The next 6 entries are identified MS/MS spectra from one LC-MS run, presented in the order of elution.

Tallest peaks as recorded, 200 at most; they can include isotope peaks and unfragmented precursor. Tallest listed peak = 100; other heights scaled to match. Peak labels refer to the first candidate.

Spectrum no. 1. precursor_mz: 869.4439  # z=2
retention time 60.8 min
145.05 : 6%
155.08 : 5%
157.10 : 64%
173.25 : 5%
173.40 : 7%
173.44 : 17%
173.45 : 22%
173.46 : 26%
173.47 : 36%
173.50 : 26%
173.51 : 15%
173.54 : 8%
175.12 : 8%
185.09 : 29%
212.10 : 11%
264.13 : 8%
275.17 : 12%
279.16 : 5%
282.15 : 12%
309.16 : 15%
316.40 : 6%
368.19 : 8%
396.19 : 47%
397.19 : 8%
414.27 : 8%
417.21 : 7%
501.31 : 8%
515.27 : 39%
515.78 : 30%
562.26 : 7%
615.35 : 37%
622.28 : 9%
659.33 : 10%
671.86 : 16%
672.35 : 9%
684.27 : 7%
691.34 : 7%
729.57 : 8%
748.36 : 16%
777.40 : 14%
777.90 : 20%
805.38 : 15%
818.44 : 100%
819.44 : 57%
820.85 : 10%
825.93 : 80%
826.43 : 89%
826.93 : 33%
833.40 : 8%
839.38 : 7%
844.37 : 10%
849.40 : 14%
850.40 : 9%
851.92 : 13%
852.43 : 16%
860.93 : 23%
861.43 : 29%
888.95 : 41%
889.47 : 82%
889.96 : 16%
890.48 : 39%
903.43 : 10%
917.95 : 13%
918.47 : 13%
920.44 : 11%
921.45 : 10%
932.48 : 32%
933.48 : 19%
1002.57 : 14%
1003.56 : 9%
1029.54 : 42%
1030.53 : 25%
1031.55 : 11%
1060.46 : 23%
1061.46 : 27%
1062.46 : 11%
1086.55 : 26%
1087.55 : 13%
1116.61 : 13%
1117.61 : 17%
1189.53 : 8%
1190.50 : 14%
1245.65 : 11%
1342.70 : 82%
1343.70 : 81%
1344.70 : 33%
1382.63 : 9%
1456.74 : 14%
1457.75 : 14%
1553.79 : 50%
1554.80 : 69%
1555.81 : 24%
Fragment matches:
155.08 int(PG)
157.10 a2
185.09 b2
212.10 int(PN)
264.13 b3-H2O
282.15 b3
309.16 int(PPN)
368.19 a4
396.19 b4
397.19 b4 iso1
414.27 y4
501.31 y5
622.28 b6
671.86 y13^2+
672.35 y13^2+ iso1
777.40 y15^2+
777.90 y15^2+ iso1
818.44 y8
819.44 y8 iso1
825.93 y16^2+
826.43 y16^2+ iso1
826.93 y16^2+ iso2
849.40 b8
850.40 b8 iso1
860.93 prec-NH3^2+
861.43 prec-NH3^2+ iso1
889.47 y9
890.48 y9 iso1
903.43 b9-NH3
920.44 b9
1002.57 y10
1116.61 y11
1117.61 y11 iso1
1245.65 y12
1342.70 y13
1343.70 y13 iso1
1344.70 y13 iso2
1456.74 y14
1553.79 y15
1554.80 y15 iso1
Peptide: SPPNPENIAPGYSGPLK
Est. probability: 99%
Lower-ranked matches: none in contention
Molecular formula: C78H120N20O25
Bonds covered: 11 of 16
Residues the ladder does not order: P10-Y12, G14-K17

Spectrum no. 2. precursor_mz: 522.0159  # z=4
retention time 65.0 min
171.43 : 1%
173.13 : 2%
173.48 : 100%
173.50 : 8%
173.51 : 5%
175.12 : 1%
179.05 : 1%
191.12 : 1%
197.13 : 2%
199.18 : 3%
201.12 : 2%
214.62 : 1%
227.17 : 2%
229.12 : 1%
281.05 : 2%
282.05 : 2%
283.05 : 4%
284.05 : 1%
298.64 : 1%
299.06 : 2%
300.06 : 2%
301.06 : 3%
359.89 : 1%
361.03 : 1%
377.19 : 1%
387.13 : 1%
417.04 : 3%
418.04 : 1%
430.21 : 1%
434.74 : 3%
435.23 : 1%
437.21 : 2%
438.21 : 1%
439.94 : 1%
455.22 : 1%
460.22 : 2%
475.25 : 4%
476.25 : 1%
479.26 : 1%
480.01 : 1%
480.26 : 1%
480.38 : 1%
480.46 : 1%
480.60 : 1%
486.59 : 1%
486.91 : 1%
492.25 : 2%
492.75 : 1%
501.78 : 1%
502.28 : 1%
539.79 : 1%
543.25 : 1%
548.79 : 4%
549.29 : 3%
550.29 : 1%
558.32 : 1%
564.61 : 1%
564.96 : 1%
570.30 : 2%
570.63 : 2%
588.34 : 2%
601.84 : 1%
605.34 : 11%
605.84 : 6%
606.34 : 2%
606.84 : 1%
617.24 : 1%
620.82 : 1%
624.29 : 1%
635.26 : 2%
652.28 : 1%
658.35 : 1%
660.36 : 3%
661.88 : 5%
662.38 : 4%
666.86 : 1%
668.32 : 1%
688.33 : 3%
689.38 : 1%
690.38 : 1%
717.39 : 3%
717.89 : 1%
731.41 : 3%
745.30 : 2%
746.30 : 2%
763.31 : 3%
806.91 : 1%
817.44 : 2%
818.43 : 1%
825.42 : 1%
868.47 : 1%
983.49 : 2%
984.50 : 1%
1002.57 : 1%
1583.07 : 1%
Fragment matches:
377.19 b3
434.74 y8^2+
492.25 y9^2+
492.75 y9^2+ iso1
539.79 y10-H2O^2+
548.79 y10^2+
549.29 y10^2+ iso1
570.30 y15^3+
570.63 y15^3+ iso1
605.34 y11^2+
605.84 y11^2+ iso1
606.34 y11^2+ iso2
606.84 y11^2+ iso3
617.24 b5-H2O
635.26 b5
660.36 y6
661.88 y12^2+
662.38 y12^2+ iso1
717.39 y13-NH3^2+
717.89 y13-NH3^2+ iso1
731.41 y7
745.30 b6-H2O
746.30 b6-H2O iso1
763.31 b6
868.47 y8
983.49 y9
984.50 y9 iso1
Peptide: QFTPC[+58.0055]QLLIDHASSPNKK
Est. probability: 99%
Lower-ranked matches: none in contention
Molecular formula: C91H145N25O29S
Bonds covered: 9 of 17
Residues the ladder does not order: Q1-T3, P4-C5, S13-K18

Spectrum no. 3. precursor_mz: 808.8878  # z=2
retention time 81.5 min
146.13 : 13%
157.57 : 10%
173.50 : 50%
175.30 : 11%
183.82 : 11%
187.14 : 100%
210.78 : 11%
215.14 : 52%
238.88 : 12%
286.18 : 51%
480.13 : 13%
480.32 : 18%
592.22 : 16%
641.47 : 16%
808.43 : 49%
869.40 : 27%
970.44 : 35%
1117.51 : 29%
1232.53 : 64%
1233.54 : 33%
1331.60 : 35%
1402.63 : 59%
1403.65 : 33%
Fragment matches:
187.14 a2
215.14 b2
286.18 b3
869.40 y7
970.44 y8
1117.51 y9
1232.53 y10
1233.54 y10 iso1
1331.60 y11
1402.63 y12
Peptide: TIAVDFTSEDIYDK
Est. probability: 90%
Lower-ranked matches: none in contention
Molecular formula: C72H109N15O27
Bonds covered: 6 of 13
Residues the ladder does not order: T1-I2, S8-K14

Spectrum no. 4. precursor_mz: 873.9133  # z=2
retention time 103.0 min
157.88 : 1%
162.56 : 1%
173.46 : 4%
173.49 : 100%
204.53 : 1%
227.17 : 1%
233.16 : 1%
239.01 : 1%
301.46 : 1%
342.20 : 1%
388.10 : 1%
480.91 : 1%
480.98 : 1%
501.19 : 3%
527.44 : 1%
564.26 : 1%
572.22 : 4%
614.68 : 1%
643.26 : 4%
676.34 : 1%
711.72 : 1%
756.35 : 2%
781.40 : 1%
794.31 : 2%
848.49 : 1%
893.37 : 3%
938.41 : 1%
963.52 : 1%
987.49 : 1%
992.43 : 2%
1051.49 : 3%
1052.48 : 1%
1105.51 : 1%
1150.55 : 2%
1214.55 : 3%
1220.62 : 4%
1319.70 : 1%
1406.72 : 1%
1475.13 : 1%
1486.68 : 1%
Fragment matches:
233.16 a2
676.34 y6
938.41 y8
987.49 y9-CH4SO
1051.49 y9
1214.55 y10
1486.68 y13
Peptide: LFSNAYLM[+15.9949]DLGGC[+58.0055]IR
Est. probability: 90%
Lower-ranked matches: none in contention
Molecular formula: C76H119N19O24S2
Bonds covered: 5 of 14
Residues the ladder does not order: L1-F2, S3-A5, M8-D9, L10-R15

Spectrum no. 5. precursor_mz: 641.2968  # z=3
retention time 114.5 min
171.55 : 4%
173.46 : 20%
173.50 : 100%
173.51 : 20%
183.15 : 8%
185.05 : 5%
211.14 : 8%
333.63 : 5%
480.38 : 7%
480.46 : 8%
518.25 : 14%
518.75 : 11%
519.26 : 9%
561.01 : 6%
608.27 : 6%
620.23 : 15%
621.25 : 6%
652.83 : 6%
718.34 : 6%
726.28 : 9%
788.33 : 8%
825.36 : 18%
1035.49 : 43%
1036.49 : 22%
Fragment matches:
518.25 y8^2+
518.75 y8^2+ iso1
519.26 y8^2+ iso2
620.23 b5
726.28 y5
788.33 b7
825.36 y6
1035.49 y8
1036.49 y8 iso1
Peptide: DQDFNPAVPLVENFC[+58.0055]R
Est. probability: 90%
Lower-ranked matches: none in contention
Molecular formula: C84H124N22O28S
Bonds covered: 5 of 15
Residues the ladder does not order: D1-N5, P6-A7, P9-L10, E12-R16

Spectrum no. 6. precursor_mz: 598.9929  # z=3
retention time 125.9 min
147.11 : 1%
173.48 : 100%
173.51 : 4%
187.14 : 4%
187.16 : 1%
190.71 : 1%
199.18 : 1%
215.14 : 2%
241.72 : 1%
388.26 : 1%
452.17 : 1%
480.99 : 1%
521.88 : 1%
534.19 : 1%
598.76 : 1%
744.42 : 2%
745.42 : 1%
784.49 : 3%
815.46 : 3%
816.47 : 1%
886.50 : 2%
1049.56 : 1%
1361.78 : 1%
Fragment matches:
147.11 y1
187.14 a2
215.14 b2
388.26 y3
744.42 y6
745.42 y6 iso1
815.46 y7
816.47 y7 iso1
886.50 y8
1049.56 y9
Peptide: TLLVDGFYAAEQVLQK
Est. probability: 90%
Lower-ranked matches: none in contention
Molecular formula: C83H131N19O25
Bonds covered: 7 of 15
Residues the ladder does not order: T1-L2, L3-F7, E11-V13, L14-Q15

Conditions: Sample: Sus scrofa. Sample conditions: material: vocal fold; treatment: native (not decellularized). Enzyme used for proteolysis: trypsin. For these measurements the instrument was Orbitrap Fusion.